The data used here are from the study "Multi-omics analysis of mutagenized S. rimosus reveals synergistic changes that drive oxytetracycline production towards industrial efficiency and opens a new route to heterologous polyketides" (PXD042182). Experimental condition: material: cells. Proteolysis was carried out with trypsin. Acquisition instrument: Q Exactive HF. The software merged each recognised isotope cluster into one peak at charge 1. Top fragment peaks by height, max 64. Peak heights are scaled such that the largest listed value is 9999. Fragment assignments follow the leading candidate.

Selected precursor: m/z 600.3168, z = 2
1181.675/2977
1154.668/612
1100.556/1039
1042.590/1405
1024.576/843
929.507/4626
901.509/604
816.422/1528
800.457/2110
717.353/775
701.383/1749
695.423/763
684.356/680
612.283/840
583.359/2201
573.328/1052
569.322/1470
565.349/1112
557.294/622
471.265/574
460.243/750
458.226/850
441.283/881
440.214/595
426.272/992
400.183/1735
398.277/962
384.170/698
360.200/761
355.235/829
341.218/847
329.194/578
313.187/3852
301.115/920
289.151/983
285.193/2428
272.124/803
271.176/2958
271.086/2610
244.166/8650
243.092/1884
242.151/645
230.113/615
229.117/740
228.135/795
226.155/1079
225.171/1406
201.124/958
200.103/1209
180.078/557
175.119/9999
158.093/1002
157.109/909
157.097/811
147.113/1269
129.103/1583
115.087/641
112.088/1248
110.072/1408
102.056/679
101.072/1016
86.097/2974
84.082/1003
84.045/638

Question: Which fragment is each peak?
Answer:
147.11 y1 +K
244.17 y2 +P
460.24 y4 +TD
573.33 y5 +L
701.38 y6 +Q
800.46 y7 +V
1100.56 y10 +GDQ
157.10 b2 +VG
272.12 b3 +D
400.18 b4 +Q
226.16 y2-H2O
684.36 y6-NH3
129.10 a2
301.12 internal GDQ
341.22 internal VQL
458.23 internal QLTD
84.05 Imm-Q-NH3
84.08 Imm-K-NH3
86.10 Imm-L/I
101.07 Imm-Q

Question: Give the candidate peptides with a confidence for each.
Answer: VGDQVQLTDPK
Probability correct: 99%

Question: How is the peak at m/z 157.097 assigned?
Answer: The m/z 157.097 peak is b2, meaning the first 2 residues (VG), charge 1+.

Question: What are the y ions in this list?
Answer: y1, y2, y4, y5, y6, y7 and y10.

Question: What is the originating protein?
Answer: tRNA (adenine(58)-N(1))-methyltransferase TrmI (trmI, A0ABY3ZB07), residues 16 to 26.

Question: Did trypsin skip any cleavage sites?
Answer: The peptide contains none.